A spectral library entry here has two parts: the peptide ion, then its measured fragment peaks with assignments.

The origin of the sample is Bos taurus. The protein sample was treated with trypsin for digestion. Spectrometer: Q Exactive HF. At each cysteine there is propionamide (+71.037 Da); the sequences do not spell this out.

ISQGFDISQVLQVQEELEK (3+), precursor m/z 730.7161
173.128 21 a2
185.165 16
201.124 28 b2
216.098 34 int(SQ)
242.150 35 int(LQ)
258.145 19 y2-H2O
303.577 21
311.172 17 b3-H2O
315.166 18 y5-H2O++
328.186 15
355.162 16
389.239 28 y3
448.182 15 int(QGFD)
492.751 16 y8-H2O++
518.282 31 y4
533.269 17 b5
630.286 28 b6-H2O
631.274 21 b6-NH3
647.327 33 y5
648.299 53 b6
757.375 19 y6-H2O
758.358 33 y6-NH3
761.382 24 b7
775.386 63 y6
874.455 98 y7
889.442 15
889.954 18
924.484 14
924.971 19
942.495 27
958.453 19 b9-H2O
976.475 38 b9
984.497 23 y8-H2O
985.488 52 y8-NH3
1002.510 88 y8
1021.516 22
1075.541 25 b10
1115.592 100 y9
1214.657 20 y10
1215.639 17
Match probability: 99%

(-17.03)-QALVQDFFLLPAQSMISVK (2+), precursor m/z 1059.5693
212.953 8
212.977 11
228.134 5 int(VQ)
244.093 12 int(QD)
244.166 7
268.167 5 a3
296.161 8 b3
297.157 14 int(PAQ)
303.560 5
333.213 9 y3
343.158 20 int(VQD)
363.165 5
367.234 29 a4
384.187 5 int(PAQS)
391.161 12 int(QDF)
395.229 42 b4
446.296 7 y4
515.230 9 int(PAQSM)
523.282 15 b5
538.234 5
628.311 12 int(PAQSMI)
638.314 56 b6
651.308 5
664.369 9 y6
728.428 5
757.396 7
758.378 4
785.380 33 b7
796.398 6
932.449 13 b8
960.517 100 y9
999.572 11
1073.600 37 y10
1186.692 18 y11
1333.736 13
1387.701 5
1405.643 5
1480.803 6
1513.908 5
1596.853 5
Match probability: 99%

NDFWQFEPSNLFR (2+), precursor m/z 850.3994
120.081 100 immonium F
129.102 23
130.086 12
136.076 37
147.112 10
155.082 11
159.092 26 immonium W
175.119 42 y1
183.149 16
187.107 20
200.139 12
201.122 10
212.957 14
212.977 14
226.119 13
230.077 32 b2
263.102 10 int(DF)
300.118 16
322.185 11 y2
371.155 14
377.145 62 b3
490.231 13
501.758 12
518.222 23
557.302 59
672.330 11
690.378 10
733.395 81 y6
785.414 13
848.418 21
856.448 45
862.434 28 y7
969.533 31
1002.488 12
1009.508 66 y8
1116.598 20
1119.559 10 y9-H2O
1120.546 17 y9-NH3
1137.563 32 y9
1323.657 21 y10
Match probability: 99%

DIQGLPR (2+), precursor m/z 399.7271
63.369 2
70.066 10 immonium P
72.081 9
84.045 6 immonium Q-NH3
84.081 5
86.097 30 immonium L/I
88.039 6 a1
97.176 2
101.071 19 immonium Q
110.071 4
120.081 3
129.102 5
133.060 2
136.590 2
141.102 4
147.112 3
156.102 3
158.092 2 y1-NH3
175.118 6 y1
183.113 5
199.181 2
201.123 100 a2
201.141 2
212.959 6
228.130 2
229.119 13 b2
254.151 2
255.144 9 y2-NH3
270.146 2
272.171 19 y2
276.666 25
285.671 2 y5++
357.172 2 b3
381.208 3
385.253 3 y3
437.207 2
442.277 39 y4
552.321 4
553.312 10 y5-NH3
570.335 37 y5
Match probability: 99%